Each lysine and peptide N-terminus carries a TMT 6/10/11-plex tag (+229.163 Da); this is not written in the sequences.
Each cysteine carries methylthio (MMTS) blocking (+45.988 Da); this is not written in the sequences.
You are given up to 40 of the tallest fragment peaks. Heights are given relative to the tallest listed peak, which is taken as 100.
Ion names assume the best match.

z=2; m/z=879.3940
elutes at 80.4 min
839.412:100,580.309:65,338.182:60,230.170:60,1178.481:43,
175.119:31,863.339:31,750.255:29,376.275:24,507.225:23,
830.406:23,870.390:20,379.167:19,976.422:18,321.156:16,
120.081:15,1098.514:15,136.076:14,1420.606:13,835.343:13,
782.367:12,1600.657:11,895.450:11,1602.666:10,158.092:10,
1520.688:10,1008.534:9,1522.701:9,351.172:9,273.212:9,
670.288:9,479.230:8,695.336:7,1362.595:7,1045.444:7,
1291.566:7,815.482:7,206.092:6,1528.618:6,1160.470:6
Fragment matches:
imm. Y: 136.08
y1-NH3: 158.09
y1: 175.12
whole tag: 230.17
y2-NH3: 321.16
y2: 338.18
a1: 351.17
b1: 379.17
a2: 479.23
b2: 507.23
y4: 580.31
y5: 695.34
b3: 750.26
y6: 782.37
precursor-H3PO4++: 830.41
a4: 835.34
b4: 863.34
precursor-H2O++: 870.39
y7: 895.45
b5: 976.42
y8: 1008.53
b6-H2O: 1045.44
b7-H2O: 1160.47
b7: 1178.48
b8: 1291.57
y10-NH3: 1362.60
b9: 1420.61
Possible identities:
1. CQY[Phospho]ILSDLEYR	99%
Modifications: phosphorylation on Y3 | Elemental formula: C71[13C]4H118N16[15N]O25PS2 | Precursor mass error: -1.9 ppm | Matched intensity: 71% | Bond coverage: 10 of 10 | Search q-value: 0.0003 | Species: Mus musculus

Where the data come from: The sample analysed here came from Mus musculus. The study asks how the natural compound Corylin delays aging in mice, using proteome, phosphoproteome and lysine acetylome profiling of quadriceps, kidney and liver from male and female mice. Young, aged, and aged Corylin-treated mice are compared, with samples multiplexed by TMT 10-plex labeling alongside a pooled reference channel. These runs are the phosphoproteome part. Conditions of this sample: strain: C57BL/6J; material: quadriceps muscle; extract: TiO2 phosphopeptide enrichment (acetyl-lysine flow-through); sex: female; mixed groups: young, aged, aged + Corylin, pooled reference. Proteolytic enzyme: trypsin. The mass spectrometer used for acquisition was Orbitrap Fusion Lumos.